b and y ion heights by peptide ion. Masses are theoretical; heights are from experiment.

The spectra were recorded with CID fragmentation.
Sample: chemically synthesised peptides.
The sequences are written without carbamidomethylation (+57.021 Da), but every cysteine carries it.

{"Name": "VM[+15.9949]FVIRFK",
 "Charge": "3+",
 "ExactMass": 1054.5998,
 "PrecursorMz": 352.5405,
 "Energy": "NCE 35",
 "mzs": [405.255,478.773,331.721,247.111,563.366,147.113,282.187,381.720,394.180,450.282,493.248,662.435,606.332],
 "intensities": [999,889,709,90,80,20,20,20,20,20,20,20,10],
 "ann": ["y(6)²⁺","y(7)²⁺","y(5)²⁺","b(2)","y(4)","y(1)","y(4)²⁺","b(6)²⁺","b(3)","y(3)","b(4)","y(5)","b(5)"]}

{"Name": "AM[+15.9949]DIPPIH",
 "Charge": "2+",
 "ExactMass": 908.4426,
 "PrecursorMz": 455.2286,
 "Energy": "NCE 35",
 "mzs": [463.266,447.191,691.377,156.077,419.710,754.380,334.107,219.080,576.350,366.214,544.244,269.161,641.296],
 "intensities": [999,849,380,290,190,190,180,120,120,90,40,30,20],
 "ann": ["y(4)","b(4)","y(6)","y(1)","y(7)²⁺","b(7)","b(3)","b(2)","y(5)","y(3)","b(5)","y(2)","b(6)"]}

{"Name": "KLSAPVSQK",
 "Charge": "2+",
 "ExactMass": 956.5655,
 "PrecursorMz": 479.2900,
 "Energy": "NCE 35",
 "mzs": [716.394,829.478,558.325,811.467,400.255,629.362,596.377,242.186,461.272,362.203,683.409,329.218,147.113,200.631,275.171,415.243,497.308,406.237],
 "intensities": [999,849,400,187,137,137,125,112,112,100,62,37,25,25,25,25,25,12],
 "ann": ["y(7)","y(8)","y(5)","b(8)","b(4)","y(6)","b(6)","b(2)","y(4)","y(3)","b(7)","b(3)","y(1)","b(4)²⁺","y(2)","y(8)²⁺","b(5)","b(8)²⁺"]}